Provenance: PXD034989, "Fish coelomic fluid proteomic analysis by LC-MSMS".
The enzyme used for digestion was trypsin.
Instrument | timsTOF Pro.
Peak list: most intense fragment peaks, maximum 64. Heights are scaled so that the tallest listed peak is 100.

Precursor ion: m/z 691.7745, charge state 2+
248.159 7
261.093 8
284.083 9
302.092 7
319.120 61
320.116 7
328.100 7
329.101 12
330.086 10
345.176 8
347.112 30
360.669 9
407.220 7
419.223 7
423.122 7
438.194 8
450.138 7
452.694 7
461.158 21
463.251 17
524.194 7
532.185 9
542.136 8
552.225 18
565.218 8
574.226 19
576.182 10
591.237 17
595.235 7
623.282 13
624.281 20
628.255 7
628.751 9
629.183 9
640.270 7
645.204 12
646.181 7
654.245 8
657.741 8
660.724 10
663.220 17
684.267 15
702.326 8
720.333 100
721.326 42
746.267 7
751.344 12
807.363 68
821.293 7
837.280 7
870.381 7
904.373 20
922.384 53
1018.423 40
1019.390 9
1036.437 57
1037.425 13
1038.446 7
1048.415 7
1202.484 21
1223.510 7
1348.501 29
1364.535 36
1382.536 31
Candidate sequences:
1. C[+57.0215]WNDSPC[+57.0215]TNTK - 0.99
Modifications: carbamidomethylation on C1 and carbamidomethylation on C7; Mass error: -3.4 ppm
Peak annotations:
720.333 → y_6
807.363 → y_7
319.120 → a_2
1036.437 → y_9
922.384 → y_8
1018.423 → y_9-18
1382.536 → p
347.112 → b_2
461.158 → b_3
904.373 → y_8-18
574.226 → internal PC[+57.0215]TNT
663.220 → b_5
463.251 → y_4
623.282 → y_5
329.101 → b_2-18
645.204 → b_5-18
576.182 → b_4
360.669 → y_6^2
1019.390 → y_9-17
345.176 → y_3-17
702.326 → y_6-18
452.694 → y_8-18^2
248.159 → y_2
646.181 → b_5-17